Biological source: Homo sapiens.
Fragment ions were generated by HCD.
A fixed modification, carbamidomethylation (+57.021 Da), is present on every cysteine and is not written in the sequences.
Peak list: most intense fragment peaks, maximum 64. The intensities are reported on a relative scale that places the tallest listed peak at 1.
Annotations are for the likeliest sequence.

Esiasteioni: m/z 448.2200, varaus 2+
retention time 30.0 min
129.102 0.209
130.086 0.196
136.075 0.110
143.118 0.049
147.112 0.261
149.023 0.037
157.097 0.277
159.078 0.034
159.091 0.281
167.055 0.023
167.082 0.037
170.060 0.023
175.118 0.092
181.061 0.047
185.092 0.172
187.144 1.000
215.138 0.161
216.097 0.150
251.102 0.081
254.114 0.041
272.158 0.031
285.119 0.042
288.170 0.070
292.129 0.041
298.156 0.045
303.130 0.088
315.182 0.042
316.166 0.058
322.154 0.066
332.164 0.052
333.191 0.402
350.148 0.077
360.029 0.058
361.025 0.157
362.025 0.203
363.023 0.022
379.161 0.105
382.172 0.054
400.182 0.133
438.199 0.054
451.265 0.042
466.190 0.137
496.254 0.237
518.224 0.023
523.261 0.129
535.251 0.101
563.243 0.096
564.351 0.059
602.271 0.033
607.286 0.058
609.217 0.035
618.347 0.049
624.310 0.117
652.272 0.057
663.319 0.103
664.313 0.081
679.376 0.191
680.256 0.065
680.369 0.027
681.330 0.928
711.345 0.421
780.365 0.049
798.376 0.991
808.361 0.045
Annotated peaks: {"129.102": "y1-H2O+", "130.086": "y1-NH3+", "136.075": "Y immonium", "147.112": "y1+", "157.097": "a2+", "159.091": "W immonium", "167.082": "b2-H2O+", "185.092": "b2+", "216.097": "internal SQ", "254.114": "b3-H2O+", "285.119": "internal SSQ-H2O", "292.129": "internal QY", "303.130": "internal SSQ", "315.182": "y2-H2O+", "316.166": "y2-NH3+", "322.154": "internal YW-CO", "333.191": "y2+", "350.148": "internal YW", "379.161": "internal SQY", "382.172": "b4-H2O+", "400.182": "b4+", "466.190": "internal SSQY", "496.254": "y3+", "535.251": "a5+", "563.243": "b5+", "607.286": "y4-NH3+", "624.310": "y4+", "711.345": "y5+", "780.365": "y6-H2O+", "798.376": "y6+"}
Assignment: PSSQYWK
Confidence: 99%
Elemental formula: C42H58N10O12; Calculated mass: 894.4236 Da; Error: +2.1 ppm; Source protein: Geminin (GMNN, O75496); Species: Homo sapiens